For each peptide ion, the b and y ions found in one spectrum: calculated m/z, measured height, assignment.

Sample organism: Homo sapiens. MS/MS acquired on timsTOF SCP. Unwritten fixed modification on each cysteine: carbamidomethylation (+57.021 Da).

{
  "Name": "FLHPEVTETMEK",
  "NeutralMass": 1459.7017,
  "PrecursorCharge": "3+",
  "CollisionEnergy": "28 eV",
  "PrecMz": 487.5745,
  "peak_list": [[276.16, 45, "y(2)"], [312.66, 59, "b(5)^2"], [398.22, 98, "b(3)"], [407.20, 36, "y(3)"], [483.73, 80, "y(8)^2"], [508.24, 68, "y(4)"], [532.25, 52, "y(9)^2"], [600.78, 100, "y(10)^2"], [624.31, 68, "b(5)"], [637.29, 93, "y(5)"], [723.38, 66, "b(6)"], [738.33, 44, "y(6)"], [837.40, 55, "y(7)"], [953.47, 48, "b(8)"], [1063.50, 32, "y(9)"]]
}

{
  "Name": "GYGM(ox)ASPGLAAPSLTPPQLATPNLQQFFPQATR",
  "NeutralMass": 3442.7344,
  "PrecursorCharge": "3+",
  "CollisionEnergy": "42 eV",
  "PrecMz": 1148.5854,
  "peak_list": [[572.32, 100, "y(5)"], [737.29, 20, "b(8)"], [866.45, 47, "y(7)"], [921.41, 67, "b(10)"], [1027.54, 46, "y(18)^2"], [1122.57, 73, "y(9)"], [1390.67, 42, "b(15)"]]
}

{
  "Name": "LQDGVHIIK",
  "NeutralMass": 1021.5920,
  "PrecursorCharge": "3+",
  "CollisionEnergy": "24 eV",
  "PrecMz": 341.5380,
  "peak_list": [[373.28, 100, "y(3)"], [510.34, 45, "y(4)"], [513.27, 96, "b(5)"], [666.43, 54, "y(6)"], [763.41, 42, "b(7)"]]
}

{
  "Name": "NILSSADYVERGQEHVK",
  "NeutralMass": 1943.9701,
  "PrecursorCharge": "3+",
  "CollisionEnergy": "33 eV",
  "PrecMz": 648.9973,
  "peak_list": [[228.13, 45, "b(2)"], [246.18, 45, "y(2)"], [341.22, 54, "b(3)"], [383.24, 38, "y(3)"], [428.25, 37, "b(4)"], [491.76, 100, "y(8)^2"], [515.28, 73, "b(5)"], [586.32, 72, "b(6)"], [622.82, 65, "y(10)^2"], [640.34, 22, "y(5)"], [697.36, 22, "y(6)"], [701.35, 6, "b(7)"], [715.85, 69, "y(12)^2"], [759.37, 42, "y(13)^2"], [781.88, 63, "b(14)^2"], [802.89, 65, "y(14)^2"], [853.46, 53, "y(7)"], [859.43, 56, "y(15)^2"], [1081.57, 60, "y(9)"]]
}

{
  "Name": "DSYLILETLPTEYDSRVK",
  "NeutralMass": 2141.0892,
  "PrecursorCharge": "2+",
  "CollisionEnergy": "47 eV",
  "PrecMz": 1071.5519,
  "peak_list": [[366.13, 73, "b(3)"], [479.21, 100, "b(4)"], [489.31, 47, "y(4)"], [592.30, 55, "b(5)"], [604.34, 52, "y(5)"], [705.38, 61, "b(6)"], [767.40, 47, "y(6)"], [834.42, 60, "b(7)"], [935.47, 33, "b(8)"], [997.49, 17, "y(8)"], [1094.55, 47, "y(9)"], [1207.63, 49, "y(10)"]]
}

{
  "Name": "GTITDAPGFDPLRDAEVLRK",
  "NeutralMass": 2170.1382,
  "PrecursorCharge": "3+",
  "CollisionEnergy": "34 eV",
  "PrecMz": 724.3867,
  "peak_list": [[358.23, 20, "y(6)^2"], [373.21, 23, "b(4)"], [416.30, 13, "y(3)"], [488.24, 34, "b(5)"], [515.37, 20, "y(4)"], [559.27, 23, "b(6)"], [598.86, 28, "y(10)^2"], [656.33, 10, "b(7)"], [656.37, 12, "y(11)^2"], [715.45, 21, "y(6)"], [729.91, 24, "y(12)^2"], [758.42, 31, "y(13)^2"], [806.94, 100, "y(14)^2"], [842.46, 18, "y(15)^2"], [899.98, 27, "y(16)^2"], [950.50, 54, "y(17)^2"], [1007.04, 16, "y(18)^2"]]
}

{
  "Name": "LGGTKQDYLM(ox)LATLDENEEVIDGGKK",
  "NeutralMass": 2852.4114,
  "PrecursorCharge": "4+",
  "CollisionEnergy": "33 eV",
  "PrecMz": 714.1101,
  "peak_list": [[309.18, 65, "y(6)^2"], [389.25, 59, "y(4)"], [504.28, 56, "y(5)"], [562.28, 41, "b(10)^2"], [617.36, 43, "y(6)"], [700.36, 39, "b(7)"], [716.43, 96, "y(7)"], [773.88, 49, "y(14)^2"], [809.40, 52, "y(15)^2"], [845.47, 100, "y(8)"], [863.43, 52, "b(8)"], [865.94, 58, "y(16)^2"], [939.46, 42, "y(17)^2"], [976.51, 13, "b(9)"], [1123.55, 21, "b(10)"]]
}